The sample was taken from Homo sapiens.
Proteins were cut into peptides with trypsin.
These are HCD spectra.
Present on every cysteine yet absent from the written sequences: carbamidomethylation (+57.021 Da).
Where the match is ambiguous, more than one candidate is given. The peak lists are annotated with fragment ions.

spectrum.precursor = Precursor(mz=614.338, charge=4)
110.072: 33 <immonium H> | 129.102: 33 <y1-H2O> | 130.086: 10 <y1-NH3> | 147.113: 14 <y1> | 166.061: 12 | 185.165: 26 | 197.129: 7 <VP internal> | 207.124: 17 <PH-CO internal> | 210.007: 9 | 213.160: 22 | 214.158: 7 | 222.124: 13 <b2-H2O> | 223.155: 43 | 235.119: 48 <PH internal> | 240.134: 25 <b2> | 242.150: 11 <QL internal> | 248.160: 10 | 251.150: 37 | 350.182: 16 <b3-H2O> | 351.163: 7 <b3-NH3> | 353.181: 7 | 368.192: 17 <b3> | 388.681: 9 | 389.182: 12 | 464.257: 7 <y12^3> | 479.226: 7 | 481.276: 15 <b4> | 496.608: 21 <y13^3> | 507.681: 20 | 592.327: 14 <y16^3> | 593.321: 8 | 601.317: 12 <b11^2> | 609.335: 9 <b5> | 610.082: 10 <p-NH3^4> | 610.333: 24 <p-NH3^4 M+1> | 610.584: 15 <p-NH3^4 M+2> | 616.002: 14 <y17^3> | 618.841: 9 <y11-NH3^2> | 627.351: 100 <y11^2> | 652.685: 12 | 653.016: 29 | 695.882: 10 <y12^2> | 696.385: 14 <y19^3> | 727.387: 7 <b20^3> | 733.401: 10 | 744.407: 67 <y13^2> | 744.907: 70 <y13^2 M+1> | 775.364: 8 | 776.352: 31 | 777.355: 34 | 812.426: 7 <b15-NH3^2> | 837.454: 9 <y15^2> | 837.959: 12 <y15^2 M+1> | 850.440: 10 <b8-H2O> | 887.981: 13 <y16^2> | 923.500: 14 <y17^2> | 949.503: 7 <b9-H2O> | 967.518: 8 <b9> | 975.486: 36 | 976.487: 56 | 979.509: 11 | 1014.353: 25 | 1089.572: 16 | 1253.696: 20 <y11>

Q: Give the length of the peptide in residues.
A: 22 residues in total.

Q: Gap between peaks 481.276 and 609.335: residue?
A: For a gap of 128.059, the match is glutamine (Q), with residue mass 128.059.

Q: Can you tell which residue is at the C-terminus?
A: Lysine (K)

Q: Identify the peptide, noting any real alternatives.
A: (-17.03)-QKQLQATSVPHPVSRPLNNTQK (prob. 0.99)

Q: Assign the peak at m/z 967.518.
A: That peak, m/z 967.518, is b9: the first 9 residues (QKQLQATSV), charge 1+.

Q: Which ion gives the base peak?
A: It is y11^2 at m/z 627.351: the last 11 residues (PVSRPLNNTQK), charge 2+.

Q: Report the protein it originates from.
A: Aurora kinase A (AURKA, O14965), residues 76 to 97.